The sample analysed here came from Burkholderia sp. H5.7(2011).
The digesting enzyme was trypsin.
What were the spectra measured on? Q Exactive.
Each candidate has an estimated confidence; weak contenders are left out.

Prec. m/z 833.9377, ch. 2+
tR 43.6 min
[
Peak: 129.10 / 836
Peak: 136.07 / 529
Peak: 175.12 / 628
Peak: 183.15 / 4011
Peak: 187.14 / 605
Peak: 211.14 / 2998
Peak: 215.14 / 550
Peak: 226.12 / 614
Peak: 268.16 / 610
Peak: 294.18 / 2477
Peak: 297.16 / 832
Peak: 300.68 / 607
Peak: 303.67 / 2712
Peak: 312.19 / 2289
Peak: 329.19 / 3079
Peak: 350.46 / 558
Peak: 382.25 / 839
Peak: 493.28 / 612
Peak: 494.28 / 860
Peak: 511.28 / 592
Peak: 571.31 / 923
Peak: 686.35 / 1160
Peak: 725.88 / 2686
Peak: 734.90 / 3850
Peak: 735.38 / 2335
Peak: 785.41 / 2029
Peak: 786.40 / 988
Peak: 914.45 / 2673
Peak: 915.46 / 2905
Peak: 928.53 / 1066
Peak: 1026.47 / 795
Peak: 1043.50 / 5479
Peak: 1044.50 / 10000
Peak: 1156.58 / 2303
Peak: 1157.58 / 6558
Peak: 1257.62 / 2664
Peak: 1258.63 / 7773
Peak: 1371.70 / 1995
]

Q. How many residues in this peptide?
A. The peptide has 16 residues.

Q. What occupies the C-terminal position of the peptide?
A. That is arginine (R).

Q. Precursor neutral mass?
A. Using (m/z − 1.00728) × 2, the mass is 1665.861 Da.

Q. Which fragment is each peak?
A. 175.12 (y1) | 329.19 (y3) | 571.31 (y5) | 686.35 (y6) | 785.41 (y7) | 914.45 (y8) | 1043.50 (y9) | 1156.58 (y10) | 1257.62 (y11) | 297.16 (b4) | 511.28 (b6) | 1026.47 (y9-NH3) | 725.88 (y13-NH3^2) | 493.28 (b6-H2O) | 226.12 (internal GAP) | 294.18 (internal PLT-H2O) | 312.19 (internal PLT) | 915.46 (y8 isotope)

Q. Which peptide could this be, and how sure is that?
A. AGAPLTIEEVDLEGPR (almost certain)

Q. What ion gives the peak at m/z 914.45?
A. m/z 914.45 is assigned as y8, that is, the last 8 residues (EVDLEGPR), charge 1+.

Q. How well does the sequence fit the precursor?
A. Theoretical m/z = 833.9360, thus error = +2.1 ppm.